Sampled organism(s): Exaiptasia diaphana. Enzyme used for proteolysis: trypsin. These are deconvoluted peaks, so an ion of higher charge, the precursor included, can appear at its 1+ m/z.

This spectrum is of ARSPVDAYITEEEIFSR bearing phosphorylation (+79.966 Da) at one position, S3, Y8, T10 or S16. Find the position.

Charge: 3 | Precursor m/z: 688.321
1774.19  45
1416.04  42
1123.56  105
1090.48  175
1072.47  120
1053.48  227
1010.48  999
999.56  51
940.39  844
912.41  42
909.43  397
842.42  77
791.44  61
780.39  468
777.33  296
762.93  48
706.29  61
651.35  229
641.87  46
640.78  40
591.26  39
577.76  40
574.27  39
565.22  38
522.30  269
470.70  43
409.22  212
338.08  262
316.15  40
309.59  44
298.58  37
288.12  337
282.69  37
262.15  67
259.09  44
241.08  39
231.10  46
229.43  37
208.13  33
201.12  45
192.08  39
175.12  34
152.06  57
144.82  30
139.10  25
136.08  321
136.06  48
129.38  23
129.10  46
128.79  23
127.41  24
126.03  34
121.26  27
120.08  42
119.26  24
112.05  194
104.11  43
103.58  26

Judged by b5+ at 591.26, b6+ at 706.29 and b7+ at 777.33, the fit is to S3 and not to Y8. b7+ at 777.33, b8+ at 940.39 and y8+ at 1010.48 will fit S3 but will not fit T10. Fits S3, not S16: y6+ at 780.39, b8+ at 940.39 and y8+ at 1010.48. It sits on S3: ARS[+79.9663]PVDAYITEEEIFSR.

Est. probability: 99%
Interpreted peaks: {"immonium F": 120.08, "immonium Y": 136.08, "y1+": 175.12, "TE internal": 231.10, "EE-H2O internal": 241.08, "EE internal": 259.09, "y2+": 262.15, "y3+": 409.22, "b8++": 470.70, "y4+": 522.30, "b10++": 577.76, "b5+": 591.26, "y5+": 651.35, "b6+": 706.29, "b7+": 777.33, "y6+": 780.39, "b8-H3PO4+": 842.42, "y7+": 909.43, "b8+": 940.39, "y8+": 1010.48, "b9+": 1053.48, "y9+": 1123.56}